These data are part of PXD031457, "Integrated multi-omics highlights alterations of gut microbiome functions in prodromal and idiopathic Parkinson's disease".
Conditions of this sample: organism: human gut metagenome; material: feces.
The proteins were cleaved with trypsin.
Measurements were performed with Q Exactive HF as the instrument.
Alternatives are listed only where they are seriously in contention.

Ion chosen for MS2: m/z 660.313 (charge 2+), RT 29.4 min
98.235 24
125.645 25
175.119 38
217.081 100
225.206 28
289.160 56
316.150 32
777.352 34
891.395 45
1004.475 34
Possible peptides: {"TDVLNNTSADNR": "99%"}
PTMs: none
Chemical formula: C51H86N18O23
Bonds covered: 6 of 11
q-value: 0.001
Observed mass: 1318.611 Da
Matched peaks: {"b2": 217.081, "y2": 289.160, "y8": 891.395, "y1": 175.119, "y9": 1004.475, "y7": 777.352, "b3": 316.150}